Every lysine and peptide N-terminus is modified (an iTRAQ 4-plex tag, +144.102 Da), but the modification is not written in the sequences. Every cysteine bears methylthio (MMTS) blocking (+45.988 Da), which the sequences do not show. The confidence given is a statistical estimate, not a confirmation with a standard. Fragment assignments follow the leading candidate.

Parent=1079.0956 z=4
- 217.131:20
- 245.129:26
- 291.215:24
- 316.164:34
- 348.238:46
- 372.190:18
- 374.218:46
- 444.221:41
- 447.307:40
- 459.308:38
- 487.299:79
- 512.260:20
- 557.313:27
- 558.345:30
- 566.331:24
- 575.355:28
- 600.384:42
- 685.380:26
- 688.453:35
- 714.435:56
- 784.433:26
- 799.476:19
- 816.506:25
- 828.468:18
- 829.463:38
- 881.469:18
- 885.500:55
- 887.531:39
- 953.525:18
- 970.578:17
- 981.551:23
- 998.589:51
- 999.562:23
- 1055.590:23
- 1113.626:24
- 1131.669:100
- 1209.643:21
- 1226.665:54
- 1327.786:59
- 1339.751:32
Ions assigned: 245.13 [int(PF)] | 291.22 [y1] | 316.16 [int(FAP)] | 348.24 [y2] | 374.22 [b3] | 447.31 [y3] | 459.31 [a4] | 487.30 [b4] | 557.31 [int(PFAQL)] | 558.35 [y4-NH3] | 566.33 [y9++] | 575.36 [y4] | 600.38 [b5] | 688.45 [y5] | 714.44 [b6] | 799.48 [y6-NH3] | 816.51 [y6] | 828.47 [b7] | 885.50 [b8] | 887.53 [y7] | 970.58 [a9] | 981.55 [b9-NH3] | 998.59 [b9] | 1055.59 [b10] | 1131.67 [y9] | 1209.64 [b12-NH3] | 1226.67 [b12] | 1327.79 [y11] | 1339.75 [b13]
Leading candidate: TAGLLNNGLGGNIGGGAQAQLM[Oxidation]DAWINFAPVPFAQLQVGK
Confidence: probable, 90%
Modifications: oxidation on M22 | Mass error: +20.0 ppm | Explained intensity: 80% | Bonds covered: 19 of 39 | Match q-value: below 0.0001 | Neutral mass: 4312.353 Da | Residues whose order the peaks leave open: T1-G3, G11-N12, G14-A29, P30-V31, P32-F33

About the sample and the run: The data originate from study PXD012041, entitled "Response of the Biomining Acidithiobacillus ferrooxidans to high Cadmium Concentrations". The sample derives from Acidithiobacillus ferrooxidans ATCC 53993. The sample: strain: ATCC 53993; material: cells; itraq mix: control (114), adapted to 100 mM CdSO4 (115), 60 min shock in 75 mM CdSO4 (116). Digested with trypsin. MS/MS acquired on TripleTOF 5600.